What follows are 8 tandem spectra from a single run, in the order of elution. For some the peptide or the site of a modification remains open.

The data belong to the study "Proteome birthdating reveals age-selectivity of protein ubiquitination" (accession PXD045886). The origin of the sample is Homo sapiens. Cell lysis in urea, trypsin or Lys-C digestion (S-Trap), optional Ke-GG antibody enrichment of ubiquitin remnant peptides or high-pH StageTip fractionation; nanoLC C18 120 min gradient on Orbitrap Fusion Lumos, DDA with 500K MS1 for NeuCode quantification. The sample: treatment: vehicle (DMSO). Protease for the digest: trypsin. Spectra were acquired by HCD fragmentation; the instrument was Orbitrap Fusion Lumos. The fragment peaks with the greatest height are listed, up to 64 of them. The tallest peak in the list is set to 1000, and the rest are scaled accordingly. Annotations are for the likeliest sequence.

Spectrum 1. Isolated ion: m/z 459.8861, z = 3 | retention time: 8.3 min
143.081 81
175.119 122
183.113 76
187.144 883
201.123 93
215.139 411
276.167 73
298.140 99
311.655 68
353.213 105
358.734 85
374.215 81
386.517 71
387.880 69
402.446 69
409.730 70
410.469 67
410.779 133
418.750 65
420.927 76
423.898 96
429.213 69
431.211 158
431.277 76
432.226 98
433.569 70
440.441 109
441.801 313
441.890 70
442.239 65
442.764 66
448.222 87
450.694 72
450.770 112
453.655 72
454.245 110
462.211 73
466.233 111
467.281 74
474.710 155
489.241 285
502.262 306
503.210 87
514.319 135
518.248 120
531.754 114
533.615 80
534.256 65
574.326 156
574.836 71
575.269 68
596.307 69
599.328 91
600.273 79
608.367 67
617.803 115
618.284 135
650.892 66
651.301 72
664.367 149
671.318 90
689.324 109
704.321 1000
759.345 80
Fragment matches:
mz,ion
175.12,y1
201.12,a2
298.14,b3-H2O
374.22,y3
466.23,y7^2
489.24,y4
531.75,y8^2
575.27,y9^2
600.27,y5-H2O
618.28,y5
671.32,b5-H2O
689.32,b5
Candidate peptides:
- EVSMK[+114.0429]AEDAQR | 0.99
Theoretical neutral mass: 1376.6354 Da
Bond coverage: 8 of 10
Neutral mass: 1376.636 Da

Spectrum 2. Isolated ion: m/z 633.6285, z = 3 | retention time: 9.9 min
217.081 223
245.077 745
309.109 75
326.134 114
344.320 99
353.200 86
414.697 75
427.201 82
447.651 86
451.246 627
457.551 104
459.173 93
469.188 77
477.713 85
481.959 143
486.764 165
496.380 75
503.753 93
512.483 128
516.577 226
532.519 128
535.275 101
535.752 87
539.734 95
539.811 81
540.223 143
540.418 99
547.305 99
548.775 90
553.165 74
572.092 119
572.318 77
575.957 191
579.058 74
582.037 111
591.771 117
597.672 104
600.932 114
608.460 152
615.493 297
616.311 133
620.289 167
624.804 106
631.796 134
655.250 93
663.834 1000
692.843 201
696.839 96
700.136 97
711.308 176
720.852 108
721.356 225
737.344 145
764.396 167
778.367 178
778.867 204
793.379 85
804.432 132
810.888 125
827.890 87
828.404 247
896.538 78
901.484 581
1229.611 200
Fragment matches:
mz,ion
217.08,a2
245.08,b2
326.13,b3-H2O
451.25,y8^2
459.17,b4
486.76,y9^2
540.22,internal PC[+57.0215]APGG
572.32,y4-NH3
663.83,y12^2
720.85,y14^2
778.37,y15^2
778.87,y15^2 M+1
804.43,y7
901.48,y8
1229.61,y11
Candidate peptides:
- DEVDGGPPC[+57.0215]APGGTAK[+114.0429]TR | 0.90
Theoretical neutral mass: 1897.8588 Da
Bond coverage: 8 of 17
Neutral mass: 1897.864 Da

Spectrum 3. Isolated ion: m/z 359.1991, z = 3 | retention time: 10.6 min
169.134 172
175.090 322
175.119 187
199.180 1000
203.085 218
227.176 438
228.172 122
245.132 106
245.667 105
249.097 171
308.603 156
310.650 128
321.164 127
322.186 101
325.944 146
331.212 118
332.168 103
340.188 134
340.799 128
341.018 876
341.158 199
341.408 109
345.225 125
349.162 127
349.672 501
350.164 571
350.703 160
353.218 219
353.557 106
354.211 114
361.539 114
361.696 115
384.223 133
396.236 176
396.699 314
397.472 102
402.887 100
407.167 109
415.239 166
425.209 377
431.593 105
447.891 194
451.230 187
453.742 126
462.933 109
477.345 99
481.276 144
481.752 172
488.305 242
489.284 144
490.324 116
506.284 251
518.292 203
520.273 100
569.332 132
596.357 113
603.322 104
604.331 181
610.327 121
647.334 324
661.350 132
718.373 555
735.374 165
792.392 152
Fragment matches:
mz,ion
199.18,a2
227.18,b2
425.21,y6^2
481.75,y7^2
518.29,y3
647.33,y4
718.37,y5
Candidate peptides:
- LLMAEEK[+114.0429]K | 0.55
- LLMAEEKK[+114.0429] | 0.40
Localization is not certain.
Neutral mass: 1074.575 Da

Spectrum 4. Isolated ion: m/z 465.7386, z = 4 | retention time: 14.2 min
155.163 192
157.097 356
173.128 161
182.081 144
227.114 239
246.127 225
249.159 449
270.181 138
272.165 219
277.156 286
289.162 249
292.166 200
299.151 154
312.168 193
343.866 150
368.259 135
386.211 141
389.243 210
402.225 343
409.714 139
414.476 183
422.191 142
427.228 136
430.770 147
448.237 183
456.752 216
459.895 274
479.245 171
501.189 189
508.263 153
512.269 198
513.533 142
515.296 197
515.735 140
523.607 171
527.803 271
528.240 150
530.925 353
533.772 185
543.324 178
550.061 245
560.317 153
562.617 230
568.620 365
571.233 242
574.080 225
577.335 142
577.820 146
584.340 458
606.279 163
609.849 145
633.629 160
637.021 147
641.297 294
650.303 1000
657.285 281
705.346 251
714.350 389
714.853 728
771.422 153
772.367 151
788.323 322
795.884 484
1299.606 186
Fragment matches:
mz,ion
157.10,b2
227.11,y2
270.18,b3
272.17,b5-H2O^2
515.74,y8^2
527.80,b9-H2O^2
528.24,y5
530.93,y13^3
543.32,b5-H2O
568.62,y14^3
641.30,y11-H2O^2
650.30,y11^2
657.29,y6
705.35,y12-H2O^2
714.35,y12^2
772.37,internal PATK[+114.0429]ME
788.32,y7
795.88,y13^2
1299.61,y11
Candidate peptides:
- GVIYKPATK[+114.0429]METEAHA | 0.80
- GVIYK[+114.0429]PATKMETEAHA | 0.15
Localization is not certain.
Neutral mass: 1858.925 Da

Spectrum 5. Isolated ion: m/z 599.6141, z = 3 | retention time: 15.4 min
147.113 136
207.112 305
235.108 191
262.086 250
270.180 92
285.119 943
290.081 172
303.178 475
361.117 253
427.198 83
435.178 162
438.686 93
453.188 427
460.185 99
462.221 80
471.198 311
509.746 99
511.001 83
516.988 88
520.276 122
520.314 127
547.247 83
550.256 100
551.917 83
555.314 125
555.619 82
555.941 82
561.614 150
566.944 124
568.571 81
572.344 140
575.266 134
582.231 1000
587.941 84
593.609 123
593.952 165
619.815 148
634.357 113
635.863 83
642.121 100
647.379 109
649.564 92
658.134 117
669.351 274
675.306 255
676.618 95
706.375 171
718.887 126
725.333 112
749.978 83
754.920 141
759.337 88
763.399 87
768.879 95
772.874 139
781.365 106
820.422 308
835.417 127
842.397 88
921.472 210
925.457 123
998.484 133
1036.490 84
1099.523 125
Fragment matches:
mz,ion
147.11,y1
262.09,b2
438.69,b6^2
460.19,internal WDTG
509.75,y9-H2O^2
520.31,y4
575.27,b4
593.61,precursor-H2O^3
634.36,y5
763.40,y6
820.42,y7
921.47,y8
1036.49,y9
Candidate peptides:
- M[+15.9949]NAK[+114.0429]WDTGENPIYK | 0.99
Theoretical neutral mass: 1795.8199 Da
Bond coverage: 9 of 13
Neutral mass: 1795.820 Da

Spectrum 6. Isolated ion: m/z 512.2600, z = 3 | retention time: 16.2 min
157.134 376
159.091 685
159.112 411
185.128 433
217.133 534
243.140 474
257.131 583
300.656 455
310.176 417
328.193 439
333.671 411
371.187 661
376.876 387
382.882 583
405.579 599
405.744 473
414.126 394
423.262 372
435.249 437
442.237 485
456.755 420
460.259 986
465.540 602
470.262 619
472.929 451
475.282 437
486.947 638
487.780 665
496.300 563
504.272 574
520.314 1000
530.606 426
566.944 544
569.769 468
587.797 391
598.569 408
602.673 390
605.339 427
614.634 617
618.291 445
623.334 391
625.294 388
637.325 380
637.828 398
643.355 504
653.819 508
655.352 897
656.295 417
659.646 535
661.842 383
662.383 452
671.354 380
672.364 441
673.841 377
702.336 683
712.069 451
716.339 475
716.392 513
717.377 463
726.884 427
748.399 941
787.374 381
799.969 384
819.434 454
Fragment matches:
mz,ion
159.09,immonium W
310.18,y2
423.26,y3
520.31,y4
716.34,b5
748.40,y6
787.37,b6
819.43,y7
Candidate peptides:
- AK[+114.0429]WDTANNPLYK | 0.90
Theoretical neutral mass: 1533.7576 Da
Bond coverage: 5 of 11
Neutral mass: 1533.758 Da

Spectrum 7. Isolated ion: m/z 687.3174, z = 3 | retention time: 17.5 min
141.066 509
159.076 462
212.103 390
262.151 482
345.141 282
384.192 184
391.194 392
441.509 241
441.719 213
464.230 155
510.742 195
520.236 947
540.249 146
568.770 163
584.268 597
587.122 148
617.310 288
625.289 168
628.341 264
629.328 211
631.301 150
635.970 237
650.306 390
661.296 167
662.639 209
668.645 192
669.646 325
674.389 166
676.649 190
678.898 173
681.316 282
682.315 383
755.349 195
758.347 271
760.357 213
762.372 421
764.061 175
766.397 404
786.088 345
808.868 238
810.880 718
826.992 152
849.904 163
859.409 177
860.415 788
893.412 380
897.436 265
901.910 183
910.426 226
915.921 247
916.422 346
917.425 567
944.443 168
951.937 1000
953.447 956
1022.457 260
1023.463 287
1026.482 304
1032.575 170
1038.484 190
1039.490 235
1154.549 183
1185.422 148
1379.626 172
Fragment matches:
mz,ion
141.07,b2-H2O
159.08,b2
212.10,b3-H2O
262.15,y2
345.14,b4
391.19,y3
510.74,b10-H2O^2
520.24,y4
584.27,b11^2
681.32,precursor-H2O^3
682.32,b7
758.35,y11^2
762.37,y5
808.87,y12^2
893.41,y6
910.43,b9
915.92,y14^2
916.42,y14^2 M+1
1022.46,y7
1023.46,y7 M+1
1038.48,b10
1039.49,b10 M+1
Candidate peptides:
- GTADVTHDLQEMK[+114.0429]EESR | 0.99
Theoretical neutral mass: 2058.9276 Da
Bond coverage: 13 of 16
Neutral mass: 2058.930 Da

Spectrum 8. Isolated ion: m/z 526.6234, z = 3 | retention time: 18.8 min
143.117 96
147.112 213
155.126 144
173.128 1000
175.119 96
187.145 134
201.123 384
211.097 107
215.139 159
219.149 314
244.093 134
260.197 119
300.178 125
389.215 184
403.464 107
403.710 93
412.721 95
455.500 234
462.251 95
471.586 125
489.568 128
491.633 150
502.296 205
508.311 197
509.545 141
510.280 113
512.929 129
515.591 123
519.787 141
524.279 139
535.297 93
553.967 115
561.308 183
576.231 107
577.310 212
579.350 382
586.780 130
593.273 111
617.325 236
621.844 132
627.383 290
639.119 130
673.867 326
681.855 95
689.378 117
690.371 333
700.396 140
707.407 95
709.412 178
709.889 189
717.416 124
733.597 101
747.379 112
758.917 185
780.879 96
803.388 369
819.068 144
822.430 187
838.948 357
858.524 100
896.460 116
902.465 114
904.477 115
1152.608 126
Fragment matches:
mz,ion
147.11,y1
260.20,y2
508.31,y4
579.35,y5
627.38,b5
707.41,y6
822.43,y7
Candidate peptides:
- GK[+114.0429]LTLEDQATFIK | 0.99
Theoretical neutral mass: 1576.8461 Da
Bond coverage: 7 of 12
Neutral mass: 1576.848 Da